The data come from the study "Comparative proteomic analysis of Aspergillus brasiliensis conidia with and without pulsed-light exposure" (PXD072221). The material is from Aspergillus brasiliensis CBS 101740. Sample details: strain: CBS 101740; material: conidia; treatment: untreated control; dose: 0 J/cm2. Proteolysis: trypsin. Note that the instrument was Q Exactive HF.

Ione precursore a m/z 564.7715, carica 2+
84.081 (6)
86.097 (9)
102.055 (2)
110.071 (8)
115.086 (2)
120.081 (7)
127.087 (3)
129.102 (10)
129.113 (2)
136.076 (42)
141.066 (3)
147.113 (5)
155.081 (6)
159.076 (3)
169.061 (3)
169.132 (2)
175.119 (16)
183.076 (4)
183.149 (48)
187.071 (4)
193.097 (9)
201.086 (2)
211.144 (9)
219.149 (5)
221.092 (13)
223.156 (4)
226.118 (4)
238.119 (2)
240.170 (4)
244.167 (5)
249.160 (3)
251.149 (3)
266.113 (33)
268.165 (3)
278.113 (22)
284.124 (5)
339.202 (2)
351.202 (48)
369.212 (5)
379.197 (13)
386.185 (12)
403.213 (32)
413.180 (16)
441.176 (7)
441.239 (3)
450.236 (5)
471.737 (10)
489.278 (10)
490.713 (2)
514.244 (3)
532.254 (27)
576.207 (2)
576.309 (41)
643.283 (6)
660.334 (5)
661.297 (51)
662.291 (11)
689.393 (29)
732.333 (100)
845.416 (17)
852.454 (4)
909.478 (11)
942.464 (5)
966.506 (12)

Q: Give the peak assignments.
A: 175.119 y1, 403.213 y3, 532.254 y4, 661.297 y5, 732.333 y6, 845.416 y7, 942.464 y8, 471.737 y8 2+, 187.071 b2, 284.124 b3, 386.185 y3-NH3, 514.244 y4-H2O, 643.283 y5-H2O, 169.061 b2-H2O, 266.113 b3-H2O, 379.197 b4-H2O, 450.236 b5-H2O, 102.055 a1, 159.076 a2, 127.087 internal GP-CO, 155.081 internal GP, 183.076 internal AE-H2O, 183.149 internal PI-CO, 201.086 internal AE, 211.144 internal PI, 268.165 internal GPI, 339.202 internal GPIA, 86.097 L/I immonium, 129.113 R immonium

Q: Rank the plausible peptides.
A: EGPIAEEPMR (very strong, 99%)

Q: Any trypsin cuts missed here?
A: Zero missed sites.

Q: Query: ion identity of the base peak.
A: At m/z 732.333 the ion is y6, which denotes the last 6 residues (AEEPMR), charge 1+.